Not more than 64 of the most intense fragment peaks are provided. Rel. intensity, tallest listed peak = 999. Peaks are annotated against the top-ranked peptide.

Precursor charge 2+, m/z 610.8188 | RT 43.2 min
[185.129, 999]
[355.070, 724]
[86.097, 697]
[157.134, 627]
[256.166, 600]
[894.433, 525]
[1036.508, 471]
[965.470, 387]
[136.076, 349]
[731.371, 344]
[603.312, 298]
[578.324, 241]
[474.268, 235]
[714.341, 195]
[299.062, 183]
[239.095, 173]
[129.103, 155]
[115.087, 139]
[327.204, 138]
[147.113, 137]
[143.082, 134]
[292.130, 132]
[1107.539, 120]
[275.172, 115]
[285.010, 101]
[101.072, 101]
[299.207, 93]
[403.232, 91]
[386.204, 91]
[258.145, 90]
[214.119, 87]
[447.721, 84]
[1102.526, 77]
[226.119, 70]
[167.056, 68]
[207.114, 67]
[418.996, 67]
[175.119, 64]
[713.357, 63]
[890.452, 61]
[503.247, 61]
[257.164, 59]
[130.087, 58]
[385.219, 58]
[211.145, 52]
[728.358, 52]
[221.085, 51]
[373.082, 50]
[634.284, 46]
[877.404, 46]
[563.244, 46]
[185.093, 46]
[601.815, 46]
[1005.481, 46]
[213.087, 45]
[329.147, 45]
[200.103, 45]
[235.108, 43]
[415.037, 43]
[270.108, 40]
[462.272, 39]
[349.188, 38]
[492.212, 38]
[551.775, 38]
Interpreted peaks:
m/z 86.097: Imm-L/I
m/z 101.072: Imm-Q
m/z 115.087: internal AA-CO
m/z 129.103: y1-H2O
m/z 130.087: y1-NH3
m/z 136.076: Imm-Y
m/z 143.082: internal AA
m/z 147.113: y1
m/z 157.134: a2
m/z 185.129: b2
m/z 200.103: internal AQ
m/z 207.114: internal AY-CO
m/z 214.119: internal AAA
m/z 235.108: internal AY
m/z 256.166: b3
m/z 258.145: y2-NH3
m/z 275.172: y2
m/z 292.130: internal YQ
m/z 299.207: a4
m/z 327.204: b4
m/z 329.147: internal QEA
m/z 385.219: y3-H2O
m/z 386.204: y3-NH3
m/z 403.232: y3
m/z 447.721: y7++
m/z 474.268: y4
m/z 492.212: internal AYQE
m/z 601.815: precursor-H2O++
m/z 603.312: y5
m/z 713.357: y6-H2O
m/z 714.341: y6-NH3
m/z 731.371: y6
m/z 877.404: y7-NH3
m/z 894.433: y7
m/z 965.470: y8
m/z 1036.508: y9
m/z 1107.539: y10
Potential peptides: {"LAAAYQEAQQK": 0.99}
Modifications: none; Chemical formula: C53H85N15O18; Theoretical neutral mass: 1219.6197 Da; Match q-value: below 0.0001; Measured neutral mass: 1219.623 Da

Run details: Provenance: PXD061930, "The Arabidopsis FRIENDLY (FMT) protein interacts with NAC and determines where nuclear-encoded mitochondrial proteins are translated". Organism(s): Arabidopsis thaliana. The study asks which proteins are near the Arabidopsis FRIENDLY (FMT) protein during translation, using TurboID proximity labelling. Seedlings expressing Turbo-FMT or the Turbo-YFP control were labelled with biotin, with or without prior cycloheximide to block translation. Biotinylated proteins were purified and identified by LC-MS/MS. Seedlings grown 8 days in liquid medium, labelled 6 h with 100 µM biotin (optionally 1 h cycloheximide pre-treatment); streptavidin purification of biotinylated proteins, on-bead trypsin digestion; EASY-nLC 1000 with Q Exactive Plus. The sample: material: seedlings; time: 8 days growth, 6 h biotin labelling; medium: liquid medium; extract: streptavidin-purified biotinylated proteins, on-bead trypsin digest. Digestion protease: trypsin. MS used: Q Exactive Plus.